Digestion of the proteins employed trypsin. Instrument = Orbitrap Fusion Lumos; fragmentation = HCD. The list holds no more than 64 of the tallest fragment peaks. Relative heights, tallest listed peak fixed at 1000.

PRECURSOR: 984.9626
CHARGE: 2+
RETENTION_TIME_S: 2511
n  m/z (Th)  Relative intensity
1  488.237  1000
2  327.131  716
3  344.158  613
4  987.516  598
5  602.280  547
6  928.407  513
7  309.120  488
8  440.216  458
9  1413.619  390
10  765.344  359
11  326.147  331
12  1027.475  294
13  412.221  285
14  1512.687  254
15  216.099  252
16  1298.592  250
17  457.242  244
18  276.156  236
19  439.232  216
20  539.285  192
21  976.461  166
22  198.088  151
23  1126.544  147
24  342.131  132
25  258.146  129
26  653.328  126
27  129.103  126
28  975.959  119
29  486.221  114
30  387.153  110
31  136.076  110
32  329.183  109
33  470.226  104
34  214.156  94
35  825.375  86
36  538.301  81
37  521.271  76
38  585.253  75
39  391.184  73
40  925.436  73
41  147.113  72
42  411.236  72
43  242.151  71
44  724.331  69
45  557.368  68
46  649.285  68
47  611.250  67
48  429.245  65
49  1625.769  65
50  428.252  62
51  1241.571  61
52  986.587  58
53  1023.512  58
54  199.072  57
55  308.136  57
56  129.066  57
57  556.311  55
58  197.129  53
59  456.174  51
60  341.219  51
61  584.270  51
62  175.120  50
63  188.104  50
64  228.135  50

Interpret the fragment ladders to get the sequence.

Charge 2+ and m/z 984.9626 put the neutral mass of the precursor at 1967.911 Da.

The y ladder begins at 19.018 (water plus a proton) and is read from the C-terminus:
y1 147.113: +128.095 = K
y2 276.156: +129.043 = E
y3 391.184: +115.028 = D
y4 488.237: +97.053 = P
y5 602.280: +114.043 = N
y6 765.344: +163.064 = Y
y7 928.407: +163.063 = Y
y8 1027.475: +99.068 = V
y9 1126.544: +99.069 = V
y10 1241.571: +115.027 = D
y11 1298.592: +57.021 = G
y12 1413.619: +115.027 = D
y13 1512.687: +99.068 = V
y14 1625.769: +113.082 = L/I
Subtract the last y ion from the whole peptide (MH+): 343.15 = a stretch of undetermined residues

From the N-terminus, the b series, with one proton (1.007) as its origin:
b2 216.099: +215.092 = a mass that would fit N + T, or Q + S
b3 344.158: +128.059 = Q
b4 457.242: +113.084 = L/I
b5 556.311: +99.069 = V

Together the steps give [215.092 Da]QLVDGDVVYYNPDEK, with each open stretch written as its mass. Read L as L or I.

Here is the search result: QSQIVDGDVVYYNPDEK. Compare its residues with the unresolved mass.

215.092: QS, 215.091 by calculation
Its calculated mass is 1967.911 Da, and the precursor gives 1967.911.

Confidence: 0.99
Peak labels: {"129.103": "y1-H2O", "136.076": "imm. Y", "147.113": "y1", "188.104": "a2", "198.088": "b2-H2O", "199.072": "b2-NH3", "214.156": "internal QI-CO", "216.099": "b2", "242.151": "internal QI", "258.146": "y2-H2O", "276.156": "y2", "326.147": "b3-H2O", "327.131": "b3-NH3", "329.183": "internal SQI", "341.219": "internal QIV", "342.131": "internal PDE", "344.158": "b3", "387.153": "internal VDGD", "391.184": "y3", "428.252": "internal SQIV", "429.245": "a4", "439.232": "b4-H2O", "440.216": "b4-NH3", "456.174": "internal NPDE", "457.242": "b4", "470.226": "y4-H2O", "488.237": "y4", "538.301": "b5-H2O", "539.285": "b5-NH3", "556.311": "b5", "584.270": "y5-H2O", "585.253": "y5-NH3", "602.280": "y5", "653.328": "b6-H2O", "765.344": "y6", "825.375": "b8-H2O", "925.436": "b9-NH3", "928.407": "y7", "975.959": "parent-H2O 2+", "976.461": "parent-NH3 2+", "1023.512": "b10-H2O", "1027.475": "y8", "1126.544": "y9", "1241.571": "y10", "1298.592": "y11", "1413.619": "y12", "1512.687": "y13", "1625.769": "y14"}